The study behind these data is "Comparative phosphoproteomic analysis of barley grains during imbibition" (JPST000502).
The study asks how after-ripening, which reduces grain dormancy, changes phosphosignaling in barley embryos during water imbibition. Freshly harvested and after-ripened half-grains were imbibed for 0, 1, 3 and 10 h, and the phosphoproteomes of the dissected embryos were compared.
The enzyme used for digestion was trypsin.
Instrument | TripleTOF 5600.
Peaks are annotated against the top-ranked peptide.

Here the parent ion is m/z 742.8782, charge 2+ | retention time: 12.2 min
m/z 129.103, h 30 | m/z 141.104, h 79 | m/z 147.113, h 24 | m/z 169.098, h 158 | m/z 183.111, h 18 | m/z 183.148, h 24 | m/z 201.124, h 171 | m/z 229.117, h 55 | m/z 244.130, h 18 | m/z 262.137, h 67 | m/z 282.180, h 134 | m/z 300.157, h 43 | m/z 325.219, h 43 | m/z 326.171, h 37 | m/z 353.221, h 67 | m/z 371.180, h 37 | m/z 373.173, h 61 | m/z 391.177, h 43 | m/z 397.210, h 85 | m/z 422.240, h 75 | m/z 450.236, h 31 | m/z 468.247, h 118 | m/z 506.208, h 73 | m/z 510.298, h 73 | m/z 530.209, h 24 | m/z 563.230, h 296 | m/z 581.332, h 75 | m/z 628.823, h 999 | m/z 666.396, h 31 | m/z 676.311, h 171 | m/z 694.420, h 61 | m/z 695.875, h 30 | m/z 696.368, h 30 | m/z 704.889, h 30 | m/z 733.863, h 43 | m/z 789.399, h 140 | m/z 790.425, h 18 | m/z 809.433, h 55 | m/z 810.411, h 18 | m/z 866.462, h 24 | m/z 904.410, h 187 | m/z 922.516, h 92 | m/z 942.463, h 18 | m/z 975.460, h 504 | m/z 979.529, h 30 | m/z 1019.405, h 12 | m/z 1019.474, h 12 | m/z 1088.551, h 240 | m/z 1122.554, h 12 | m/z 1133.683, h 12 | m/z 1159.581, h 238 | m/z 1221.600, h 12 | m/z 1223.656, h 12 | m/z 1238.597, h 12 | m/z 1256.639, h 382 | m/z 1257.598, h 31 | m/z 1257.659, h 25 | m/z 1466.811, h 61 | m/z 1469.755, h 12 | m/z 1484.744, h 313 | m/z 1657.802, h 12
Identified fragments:
y1 +K	147.113
y2 +D	262.137
y3 +E	391.177
y4 +D	506.208
y5 +G	563.230
y6 +I	676.311
y7 +L	789.399
y8 +D	904.410
y9 +A	975.460
y10 +L	1088.551
y11 +A	1159.581
y12 +P	1256.639
y12++	628.823
b2 +DI	229.117
b3 +P	326.171
b4 +A	397.210
b5 +L	510.298
b6 +A	581.332
b7 +D	696.368
b8 +L	809.433
b9 +I	922.516
b10 +G	979.529
y1-H2O	129.103
y2-H2O	244.130
y3-H2O	373.173
a2	201.124
precursor-H2O++	733.863
precursor	1484.744
internal PA	169.098
internal IPA	282.180
internal LAD	300.157
internal PALAD	468.247
Potential peptides:
- DIPALADLIGDEDK (prob. 0.75)
- DIPALADIIGDEDK (prob. 0.25)
These differ only by I and L, which have the same mass.
Neutral mass: 1483.742 Da